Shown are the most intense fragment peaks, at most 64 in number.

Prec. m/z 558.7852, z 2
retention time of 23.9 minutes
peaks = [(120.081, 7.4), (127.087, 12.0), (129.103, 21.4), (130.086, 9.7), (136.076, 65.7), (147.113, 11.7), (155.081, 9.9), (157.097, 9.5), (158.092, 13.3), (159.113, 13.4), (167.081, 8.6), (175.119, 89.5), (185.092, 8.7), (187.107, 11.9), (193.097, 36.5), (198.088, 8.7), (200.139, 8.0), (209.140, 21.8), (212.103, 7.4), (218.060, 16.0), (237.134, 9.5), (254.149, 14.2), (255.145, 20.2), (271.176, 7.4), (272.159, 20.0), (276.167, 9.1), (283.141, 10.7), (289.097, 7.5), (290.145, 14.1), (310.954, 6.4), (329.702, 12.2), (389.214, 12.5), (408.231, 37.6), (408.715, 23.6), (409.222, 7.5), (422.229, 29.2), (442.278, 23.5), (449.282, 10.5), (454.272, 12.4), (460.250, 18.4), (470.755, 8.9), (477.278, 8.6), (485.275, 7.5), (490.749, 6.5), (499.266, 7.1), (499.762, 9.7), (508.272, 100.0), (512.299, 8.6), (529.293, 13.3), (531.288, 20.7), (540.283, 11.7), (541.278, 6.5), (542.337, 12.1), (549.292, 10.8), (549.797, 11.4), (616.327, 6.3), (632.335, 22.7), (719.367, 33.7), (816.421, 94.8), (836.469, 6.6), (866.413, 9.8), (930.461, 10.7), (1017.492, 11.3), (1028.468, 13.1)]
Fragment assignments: 158.092 y1-NH3, 159.113 a2, 175.119 y1, 187.107 b2, 283.141 b3-H2O, 290.145 y2, 389.214 y3, 408.715 y8^2+, 460.250 y4, 531.288 y5, 632.335 y6, 719.367 y7, 816.421 y8, 930.461 y9, 1017.492 y10
Best hit: VSNPSTAAVDR
How sure: 99%
Modifications: none
Calculated mass: 1115.5571 Da
Mass error: -1.1 ppm
Intensity explained: 35%
Protein: Ubiquitin-conjugating enzyme E2 (PTSG_08000, F2UHQ0)
Location: 913-923
Residues the ladder does not order: none

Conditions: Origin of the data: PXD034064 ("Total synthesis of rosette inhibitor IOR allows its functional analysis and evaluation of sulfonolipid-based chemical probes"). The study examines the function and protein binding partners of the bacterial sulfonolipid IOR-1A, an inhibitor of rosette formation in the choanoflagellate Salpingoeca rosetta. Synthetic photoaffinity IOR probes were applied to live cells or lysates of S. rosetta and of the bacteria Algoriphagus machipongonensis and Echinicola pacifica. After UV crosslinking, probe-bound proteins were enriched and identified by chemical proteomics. Photoaffinity probe (7.5 µM) labelling with UV crosslinking, then click chemistry to biotin-TAMRA. Streptavidin enrichment with on-bead trypsin/Lys-C digestion, or in-gel digestion. Nano-LC on a 50 cm C18 column, DDA on Q Exactive Plus/HF. Proteins were subjected to digestion with trypsin.